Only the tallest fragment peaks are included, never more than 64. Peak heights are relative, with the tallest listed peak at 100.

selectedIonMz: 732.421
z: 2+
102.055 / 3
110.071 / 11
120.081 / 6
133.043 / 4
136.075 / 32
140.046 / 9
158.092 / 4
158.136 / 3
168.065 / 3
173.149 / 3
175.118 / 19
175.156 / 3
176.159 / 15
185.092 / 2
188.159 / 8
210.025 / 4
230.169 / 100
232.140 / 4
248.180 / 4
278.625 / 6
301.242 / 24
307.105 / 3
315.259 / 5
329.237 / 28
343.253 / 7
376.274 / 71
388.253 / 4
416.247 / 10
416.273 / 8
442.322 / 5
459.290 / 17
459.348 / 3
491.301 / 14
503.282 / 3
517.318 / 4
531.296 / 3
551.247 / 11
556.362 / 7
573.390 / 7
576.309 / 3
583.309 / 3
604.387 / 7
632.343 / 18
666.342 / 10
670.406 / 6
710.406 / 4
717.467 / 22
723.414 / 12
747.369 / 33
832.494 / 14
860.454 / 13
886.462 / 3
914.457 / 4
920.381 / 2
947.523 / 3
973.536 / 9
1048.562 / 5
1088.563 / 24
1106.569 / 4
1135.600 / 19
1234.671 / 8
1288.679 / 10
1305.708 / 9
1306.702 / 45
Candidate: (tmt)-VSTDDLIDK(tmt)
Certainty: 99%
Alternative assignments: none close
Modifications: a TMT 6/10/11-plex tag on the N-terminus and a TMT 6/10/11-plex tag on K9; Calculated mass: 1462.8285 Da; Matched intensity: 56%; Bonds covered: 8 of 8; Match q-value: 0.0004; Stretches of unproven order: none
Peak identities:
intact tag 230.169
y1 376.274
b5 747.369
b1 329.237
a1 301.242
b8 1088.563
y4 717.467
y8 1135.600
b4 632.343
y2 491.301
y5 832.494
b6 860.454
precursor-18(2+) 723.414
b7 973.536
b2 416.273
y3 604.387
y7 1048.562
b3 517.318
y6 947.523

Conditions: In terms of species, the sample is from Nematostella vectensis. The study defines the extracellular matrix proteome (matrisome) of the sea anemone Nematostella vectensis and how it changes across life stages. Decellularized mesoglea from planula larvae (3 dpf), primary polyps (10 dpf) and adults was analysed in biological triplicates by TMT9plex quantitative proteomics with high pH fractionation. The protease here was trypsin. The instrument in this experiment was Q Exactive.